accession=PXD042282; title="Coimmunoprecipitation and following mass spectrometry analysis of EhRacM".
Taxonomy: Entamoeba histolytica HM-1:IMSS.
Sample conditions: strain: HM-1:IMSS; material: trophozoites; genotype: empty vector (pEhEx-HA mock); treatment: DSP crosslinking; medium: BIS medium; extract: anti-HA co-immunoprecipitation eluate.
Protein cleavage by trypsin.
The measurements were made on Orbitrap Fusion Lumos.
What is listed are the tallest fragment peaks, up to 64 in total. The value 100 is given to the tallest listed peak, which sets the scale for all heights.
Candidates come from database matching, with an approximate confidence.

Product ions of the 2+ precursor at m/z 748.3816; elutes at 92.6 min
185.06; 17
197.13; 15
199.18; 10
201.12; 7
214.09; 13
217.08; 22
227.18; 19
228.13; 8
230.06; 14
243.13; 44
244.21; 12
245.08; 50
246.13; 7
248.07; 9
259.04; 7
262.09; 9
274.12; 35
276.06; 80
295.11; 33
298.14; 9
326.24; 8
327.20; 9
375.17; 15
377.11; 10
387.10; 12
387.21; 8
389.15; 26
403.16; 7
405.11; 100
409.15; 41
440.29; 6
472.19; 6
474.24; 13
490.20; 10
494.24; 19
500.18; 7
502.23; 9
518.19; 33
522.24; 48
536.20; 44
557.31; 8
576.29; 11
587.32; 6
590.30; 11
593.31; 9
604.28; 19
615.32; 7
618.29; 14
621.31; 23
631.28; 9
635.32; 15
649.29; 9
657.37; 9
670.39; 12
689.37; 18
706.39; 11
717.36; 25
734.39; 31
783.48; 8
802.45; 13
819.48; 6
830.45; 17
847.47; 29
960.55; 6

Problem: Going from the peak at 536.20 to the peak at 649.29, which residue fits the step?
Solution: A residue mass of 113.08, that of leucine or isoleucine (L/I), matches the observed gap of 113.09.

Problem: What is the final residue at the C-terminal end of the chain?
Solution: That is leucine or isoleucine (L/I).

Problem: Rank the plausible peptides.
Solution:
#1 FM(ox)NLVLLIC(cam)DEL - 99%

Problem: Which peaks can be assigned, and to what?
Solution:
- 243.13: y2-H2O
- 295.11: b2
- 326.24: int(LVL)
- 327.20: int(NLV)
- 375.17: int(M(ox)NL)
- 387.10: int(C(cam)DE-H2O)
- 387.21: int(LIC(cam))
- 389.15: int(IC(cam)D)
- 405.11: int(C(cam)DE)
- 409.15: b3
- 440.29: int(NLVL)
- 474.24: int(M(ox)NLV)
- 494.24: a4
- 502.23: int(LIC(cam)D)
- 518.19: y4-H2O
- 522.24: b4
- 536.20: y4
- 557.31: b5-CH4SO
- 593.31: a5
- 604.28: b5-NH3
- 621.31: b5
- 631.28: y5-H2O
- 649.29: y5
- 670.39: b6-CH4SO
- 706.39: a6
- 717.36: b6-NH3
- 734.39: b6
- 783.48: b7-CH4SO
- 819.48: a7
- 830.45: b7-NH3
- 847.47: b7
- 960.55: b8